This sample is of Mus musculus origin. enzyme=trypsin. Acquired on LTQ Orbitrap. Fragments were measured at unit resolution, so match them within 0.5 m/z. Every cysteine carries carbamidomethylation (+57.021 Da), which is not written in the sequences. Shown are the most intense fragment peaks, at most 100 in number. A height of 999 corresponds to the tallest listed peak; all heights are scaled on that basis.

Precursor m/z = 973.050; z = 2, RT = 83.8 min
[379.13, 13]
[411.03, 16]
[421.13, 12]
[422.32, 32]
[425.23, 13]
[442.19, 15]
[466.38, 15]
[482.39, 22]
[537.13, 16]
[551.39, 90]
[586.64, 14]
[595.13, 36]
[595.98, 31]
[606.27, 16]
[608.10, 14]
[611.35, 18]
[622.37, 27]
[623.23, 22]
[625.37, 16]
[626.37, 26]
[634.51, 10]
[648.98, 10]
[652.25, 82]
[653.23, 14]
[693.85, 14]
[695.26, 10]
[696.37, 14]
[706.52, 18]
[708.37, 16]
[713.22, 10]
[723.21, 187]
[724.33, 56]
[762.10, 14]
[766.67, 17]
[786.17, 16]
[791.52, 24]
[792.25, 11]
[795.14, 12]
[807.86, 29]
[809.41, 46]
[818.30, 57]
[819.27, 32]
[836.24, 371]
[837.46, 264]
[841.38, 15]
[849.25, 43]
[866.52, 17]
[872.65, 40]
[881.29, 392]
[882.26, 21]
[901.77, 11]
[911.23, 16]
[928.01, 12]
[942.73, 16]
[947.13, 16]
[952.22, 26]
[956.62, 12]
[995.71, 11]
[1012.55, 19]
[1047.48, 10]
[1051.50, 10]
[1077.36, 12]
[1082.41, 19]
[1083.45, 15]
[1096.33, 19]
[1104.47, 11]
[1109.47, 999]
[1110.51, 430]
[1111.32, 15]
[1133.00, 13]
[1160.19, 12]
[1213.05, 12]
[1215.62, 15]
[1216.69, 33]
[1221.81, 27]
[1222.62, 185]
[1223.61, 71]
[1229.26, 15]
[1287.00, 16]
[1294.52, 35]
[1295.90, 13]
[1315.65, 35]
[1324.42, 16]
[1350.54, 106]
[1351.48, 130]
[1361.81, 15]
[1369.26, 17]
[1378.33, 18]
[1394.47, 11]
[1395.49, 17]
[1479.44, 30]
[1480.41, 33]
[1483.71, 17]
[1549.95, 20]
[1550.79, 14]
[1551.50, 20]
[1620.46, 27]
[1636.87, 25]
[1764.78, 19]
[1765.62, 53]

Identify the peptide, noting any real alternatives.
IAPLAEGALPYNLAELQR(+6.02) (confidence 99%)

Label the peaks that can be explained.
y3 at 422.32; y4 at 551.39; y5 at 622.37; y7 at 849.25; y9 at 1109.47; y10 at 1222.62; y12 at 1350.54; y13 at 1479.44; y16^2+ at 881.29; b6 at 595.13; b7 at 652.25; b8 at 723.21; b9 at 836.24; b16 at 1636.87; b9-18 at 818.30; b7 iso1 at 653.23; b8 iso1 at 724.33; b9-18 iso1 at 819.27; y9 iso1 at 1110.51; y10 iso1 at 1223.61; y13 iso1 at 1480.41

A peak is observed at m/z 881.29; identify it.
m/z 881.29 corresponds to y16^2+, i.e. the last 16 residues (PLAEGALPYNLAELQR), charge 2+.

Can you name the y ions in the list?
y3, y4, y5, y7, y9, y10, y12, y13 and y16.

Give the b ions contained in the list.
b6, b7, b8, b9 and b16.

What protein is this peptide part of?
Electrogenic aspartate/glutamate antiporter SLC25A12, mitochondrial (Slc25a12, Q8BH59), residues 292 to 309.